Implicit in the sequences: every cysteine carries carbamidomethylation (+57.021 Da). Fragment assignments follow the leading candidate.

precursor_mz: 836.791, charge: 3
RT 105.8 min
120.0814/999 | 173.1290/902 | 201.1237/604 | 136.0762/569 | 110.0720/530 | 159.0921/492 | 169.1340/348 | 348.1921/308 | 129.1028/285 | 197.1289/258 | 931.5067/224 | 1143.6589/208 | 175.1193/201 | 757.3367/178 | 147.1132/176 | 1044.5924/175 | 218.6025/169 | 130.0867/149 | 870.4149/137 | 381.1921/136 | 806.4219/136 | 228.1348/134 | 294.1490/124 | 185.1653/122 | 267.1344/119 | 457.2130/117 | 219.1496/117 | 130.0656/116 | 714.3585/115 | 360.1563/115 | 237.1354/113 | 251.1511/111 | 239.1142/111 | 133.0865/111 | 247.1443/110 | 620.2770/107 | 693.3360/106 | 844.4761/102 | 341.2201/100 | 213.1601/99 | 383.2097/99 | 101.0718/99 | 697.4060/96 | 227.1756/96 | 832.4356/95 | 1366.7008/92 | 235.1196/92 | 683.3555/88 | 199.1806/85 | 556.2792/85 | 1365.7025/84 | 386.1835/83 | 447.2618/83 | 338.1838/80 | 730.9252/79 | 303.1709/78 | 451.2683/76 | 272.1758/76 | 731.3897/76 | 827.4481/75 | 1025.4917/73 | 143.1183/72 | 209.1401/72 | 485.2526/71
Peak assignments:
- 147.1132: y1 +K
- 294.1490: y2 +M(+15.99)
- 457.2130: y3 +Y
- 620.2770: y4 +Y
- 757.3367: y5 +H
- 870.4149: y6 +I
- 1365.7025: y10
- 683.3555: y10^2
- 201.1237: b2 +SI
- 348.1921: b3 +F
- 447.2618: b4 +V
- 832.4356: b7 +FTH
- 931.5067: b8 +V
- 1044.5924: b9 +L
- 1143.6589: b10 +V
- 129.1028: y1-H2O
- 130.0867: y1-NH3
- 556.2792: y4-CH4SO
- 693.3360: y5-CH4SO
- 806.4219: y6-CH4SO
- 173.1290: a2
- 169.1340: internal-VP-CO
- 185.1653: internal-VL-CO
- 197.1289: internal-VP
- 199.1806: internal-II-CO
- 209.1401: internal-HV-CO
- 213.1601: internal-VL
- 219.1496: internal-FV-CO
- 227.1756: internal-II
- 237.1354: internal-HV
- 239.1142: internal-TH
- 247.1443: internal-FV
- 251.1511: internal-IH
- 338.1838: internal-THV
- 383.2097: internal-PVW
- 386.1835: internal-FTH
- 451.2683: internal-THVL
- 485.2526: internal-VFTH
- 110.0720: H immonium
- 120.0814: F immonium
- 136.0762: Y immonium
- 159.0921: W immonium
- 1366.7008: y10 isotope
Plausible peptides:
- SIFVFTHVLVPVWIIHYYM(+15.99)K, 0.98
PTMs: oxidation on M19 | Elemental formula: C126H182N26O26S | Explained intensity: 80% | Taxon: Homo sapiens | Measured neutral mass: 2507.351 Da

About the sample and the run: Material from Homo sapiens was analysed. Proteolytic enzyme: trypsin. Note that the data were acquired on Q Exactive with HCD fragmentation.